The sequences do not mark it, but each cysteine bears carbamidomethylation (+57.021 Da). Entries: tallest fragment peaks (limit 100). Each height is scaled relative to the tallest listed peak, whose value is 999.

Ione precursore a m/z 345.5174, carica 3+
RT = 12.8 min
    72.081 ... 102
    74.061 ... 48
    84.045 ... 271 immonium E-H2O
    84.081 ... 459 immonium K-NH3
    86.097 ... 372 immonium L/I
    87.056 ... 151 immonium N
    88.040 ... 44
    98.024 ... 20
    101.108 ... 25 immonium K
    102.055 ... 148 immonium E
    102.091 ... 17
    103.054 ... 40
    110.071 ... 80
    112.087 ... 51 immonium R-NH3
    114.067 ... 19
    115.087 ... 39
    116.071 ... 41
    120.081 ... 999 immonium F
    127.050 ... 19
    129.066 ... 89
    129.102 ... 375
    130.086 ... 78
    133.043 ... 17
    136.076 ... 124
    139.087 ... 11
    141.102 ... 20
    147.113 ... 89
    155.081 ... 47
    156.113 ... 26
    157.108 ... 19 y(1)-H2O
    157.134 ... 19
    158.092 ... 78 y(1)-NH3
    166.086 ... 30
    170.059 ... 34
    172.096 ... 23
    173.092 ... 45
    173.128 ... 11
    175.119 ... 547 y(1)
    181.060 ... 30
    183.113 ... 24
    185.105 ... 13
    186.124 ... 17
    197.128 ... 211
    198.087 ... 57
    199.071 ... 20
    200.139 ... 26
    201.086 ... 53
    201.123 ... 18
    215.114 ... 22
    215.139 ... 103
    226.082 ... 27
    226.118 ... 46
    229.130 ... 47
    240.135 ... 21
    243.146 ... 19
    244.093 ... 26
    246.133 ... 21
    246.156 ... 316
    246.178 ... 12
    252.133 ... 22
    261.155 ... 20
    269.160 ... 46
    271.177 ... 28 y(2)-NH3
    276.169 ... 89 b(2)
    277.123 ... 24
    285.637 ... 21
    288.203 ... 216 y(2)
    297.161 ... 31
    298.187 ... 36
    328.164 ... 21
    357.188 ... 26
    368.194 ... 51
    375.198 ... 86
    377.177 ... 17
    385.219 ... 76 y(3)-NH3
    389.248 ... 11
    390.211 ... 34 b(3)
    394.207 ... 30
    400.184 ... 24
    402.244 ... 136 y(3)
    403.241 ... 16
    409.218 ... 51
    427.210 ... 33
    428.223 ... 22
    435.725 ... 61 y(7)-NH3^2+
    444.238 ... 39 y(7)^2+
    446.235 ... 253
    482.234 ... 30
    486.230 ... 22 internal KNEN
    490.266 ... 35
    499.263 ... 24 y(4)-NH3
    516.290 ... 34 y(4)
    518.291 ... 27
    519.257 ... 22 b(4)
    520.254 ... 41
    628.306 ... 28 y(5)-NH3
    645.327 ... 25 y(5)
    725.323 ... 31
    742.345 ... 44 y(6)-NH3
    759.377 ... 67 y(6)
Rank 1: FKNENNLR (confidence 0.99)
Mods: none | Molecular formula: C44H71N15O14 | Calculated mass: 1033.5305 Da | Cleavages seen: 7 of 7 | From protein: IPO7 (MEDL_3039, A0A8S3PUA7) | Location: 489-496 | Precursor neutral mass: 1033.530 Da | Residues the ladder does not order: none

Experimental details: This one is from Mytilus edulis. Conditions of this sample: material: digestive gland mitochondria; extract: phosphoprotein enrichment; treatment: hypoxia-reoxygenation (10 min anoxia, 15 min reoxygenation). Enzyme used for proteolysis: trypsin. Acquisition was done on Q Exactive.